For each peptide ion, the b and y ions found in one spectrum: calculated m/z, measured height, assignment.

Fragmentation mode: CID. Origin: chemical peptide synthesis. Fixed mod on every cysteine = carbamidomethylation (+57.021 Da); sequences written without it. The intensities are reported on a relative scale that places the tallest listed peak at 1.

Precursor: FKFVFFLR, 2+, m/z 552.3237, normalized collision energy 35
828.477/1.000 = y6
681.408/0.280 = y5
276.171/0.240 = b2
582.340/0.220 = y4
423.239/0.140 = b3
522.307/0.120 = b4
478.789/0.110 = y7++
435.271/0.060 = y3
669.376/0.030 = b5
929.528/0.030 = b7
175.119/0.020 = y1
291.674/0.020 = y4++
288.203/0.010 = y2
816.444/0.010 = b6

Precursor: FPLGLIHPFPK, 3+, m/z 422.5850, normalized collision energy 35
560.321/1.000 = b10++
511.313/0.640 = y9++
511.795/0.640 = b9++
488.287/0.234 = y4
389.734/0.219 = b7++
454.771/0.187 = y8++
245.128/0.156 = b2
244.166/0.125 = y2
641.402/0.078 = b6
369.719/0.062 = y6++
528.318/0.062 = b5
147.113/0.047 = y1
313.176/0.047 = y5++
358.213/0.047 = b3
391.234/0.047 = y3
625.346/0.047 = y5
738.430/0.031 = y6
778.461/0.031 = b7
908.535/0.031 = y8
415.234/0.016 = b4
438.261/0.016 = b8++

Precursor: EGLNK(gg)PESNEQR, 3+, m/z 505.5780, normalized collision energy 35
430.199/1.000 = y7++
551.268/0.280 = y8++
432.220/0.160 = y3
633.295/0.150 = y5
608.289/0.110 = y9++
546.263/0.090 = y4
317.151/0.070 = y5++
303.178/0.060 = y2
656.336/0.040 = b5
693.342/0.040 = y11++
859.390/0.040 = y7
664.831/0.030 = y10++
762.338/0.030 = y6
273.635/0.020 = y4++
414.198/0.020 = b4
441.719/0.020 = b7++
485.235/0.020 = b8++
542.257/0.020 = b9++
606.778/0.020 = b10++
175.119/0.010 = y1

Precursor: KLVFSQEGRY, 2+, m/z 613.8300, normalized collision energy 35
886.405/1.000 = y7
985.474/0.980 = y8
1098.558/0.640 = y9
739.337/0.630 = y6
523.293/0.550 = b9++
395.204/0.260 = y3
832.456/0.190 = b7
488.323/0.170 = b4
524.246/0.160 = y4
652.305/0.160 = y5
341.255/0.130 = b3
575.355/0.100 = b5
242.186/0.070 = b2
703.414/0.060 = b6
443.706/0.040 = y7++
549.783/0.040 = y9++
182.081/0.030 = y1
889.478/0.030 = b8
1045.579/0.030 = b9
338.182/0.020 = y2
493.241/0.020 = y8++
416.732/0.010 = b7++

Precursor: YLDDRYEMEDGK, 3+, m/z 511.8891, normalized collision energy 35
629.256/1.000 = y10++
685.798/0.280 = y11++
571.743/0.130 = y9++
665.766/0.130 = b10++
277.155/0.120 = b2
204.134/0.060 = y2
579.244/0.040 = y5
478.211/0.030 = b7++
392.182/0.020 = b3
448.204/0.020 = y4
319.161/0.010 = y3
543.732/0.010 = b8++
608.253/0.010 = b9++
708.287/0.010 = y6

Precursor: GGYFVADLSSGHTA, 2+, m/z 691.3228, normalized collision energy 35
858.395/1.000 = y9
910.430/0.530 = b9
787.358/0.500 = y8
559.247/0.460 = y6
472.215/0.440 = y5
524.250/0.430 = b5
823.398/0.400 = b8
957.464/0.360 = y10
595.287/0.330 = b6
672.331/0.200 = y7
634.301/0.190 = y12++
646.799/0.180 = b13++
596.275/0.170 = b12++
425.182/0.160 = b4
662.812/0.130 = y13++
710.314/0.110 = b7
1104.532/0.110 = y11
385.183/0.100 = y4
1191.543/0.100 = b12
997.463/0.090 = b10
278.114/0.080 = b3
552.770/0.080 = y11++
479.235/0.070 = y10++
1054.484/0.050 = b11
328.162/0.040 = y3
336.669/0.020 = y7++
429.701/0.010 = y9++

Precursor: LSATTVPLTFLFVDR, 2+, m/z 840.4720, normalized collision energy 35
1107.620/1.000 = y9
573.324/0.100 = b6
389.214/0.070 = y3
1206.688/0.070 = y10
796.435/0.060 = y6
1307.736/0.050 = y11
536.283/0.030 = y4
897.483/0.030 = y7
740.414/0.020 = y13++
783.461/0.020 = b8
1408.783/0.020 = y12
290.146/0.010 = y2
649.367/0.010 = y5
704.895/0.010 = y12++
1010.567/0.010 = y8

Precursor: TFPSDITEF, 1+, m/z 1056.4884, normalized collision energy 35
808.372/1.000 = y7
891.409/0.270 = b8
661.319/0.160 = b6
762.367/0.080 = b7
548.235/0.020 = b5

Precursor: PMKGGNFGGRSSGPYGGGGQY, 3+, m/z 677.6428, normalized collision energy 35
925.424/1.000 = b20++
617.293/0.700 = b13++
747.351/0.610 = b15++
832.884/0.300 = b18++
861.394/0.290 = b19++
775.862/0.250 = b16++
804.373/0.230 = b17++
538.226/0.080 = y6
588.783/0.040 = b12++
293.144/0.030 = b6++
357.195/0.030 = b3
798.342/0.030 = y8
855.363/0.030 = y9
901.914/0.030 = y19++
481.204/0.020 = y5
501.751/0.020 = b10++
545.267/0.020 = b11++
310.140/0.010 = y2
367.161/0.010 = y3
585.281/0.010 = b6
665.820/0.010 = b14++
942.395/0.010 = y10
967.434/0.010 = y20++